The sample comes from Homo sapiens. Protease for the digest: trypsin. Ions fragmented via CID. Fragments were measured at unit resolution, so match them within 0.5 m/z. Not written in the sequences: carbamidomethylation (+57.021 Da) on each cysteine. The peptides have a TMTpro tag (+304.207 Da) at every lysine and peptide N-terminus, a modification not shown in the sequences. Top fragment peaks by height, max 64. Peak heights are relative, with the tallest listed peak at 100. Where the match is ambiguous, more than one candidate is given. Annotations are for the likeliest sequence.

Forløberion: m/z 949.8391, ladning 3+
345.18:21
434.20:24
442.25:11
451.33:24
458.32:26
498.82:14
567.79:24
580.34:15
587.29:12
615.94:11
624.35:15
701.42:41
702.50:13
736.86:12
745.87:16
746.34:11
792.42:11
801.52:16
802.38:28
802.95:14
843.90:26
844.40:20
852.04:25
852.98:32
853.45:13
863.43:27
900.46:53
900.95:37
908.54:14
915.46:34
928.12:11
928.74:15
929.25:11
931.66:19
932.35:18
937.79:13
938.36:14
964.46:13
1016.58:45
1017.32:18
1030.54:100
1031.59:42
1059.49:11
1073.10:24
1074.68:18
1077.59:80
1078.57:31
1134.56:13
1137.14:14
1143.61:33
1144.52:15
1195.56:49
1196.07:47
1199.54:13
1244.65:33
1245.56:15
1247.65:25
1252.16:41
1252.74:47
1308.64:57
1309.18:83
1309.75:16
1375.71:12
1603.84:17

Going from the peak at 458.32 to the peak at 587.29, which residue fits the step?
Difference 128.97, in line with glutamate (E) (residue mass 129.04).

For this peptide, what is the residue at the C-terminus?
The residue is arginine (R).

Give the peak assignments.
ion	m/z
y3	345.18
b1	434.20
y4	458.32
y5	587.29
y6	701.42
y6 M+1	702.50
y13++ or b11-H2O++	736.86
b11++	745.87
b4	792.42
b12++	802.38
b13++	852.98
b5	863.43
b14-H2O++	900.46
y8	915.46
b6	964.46
y9	1030.54
y9 M+1	1031.59
b7-H2O	1059.49
b7	1077.59
b7 M+1	1078.57
b8	1134.56
y10	1143.61
y10 M+1	1144.52
b19++	1195.56
y11	1244.65
y11 M+1	1245.56
b9	1247.65
b20++	1252.16
b21++	1309.18
b10	1375.71
b12	1603.84

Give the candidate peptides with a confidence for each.
- EPNFATIGLQDITLDDVNEIIGR | 0.99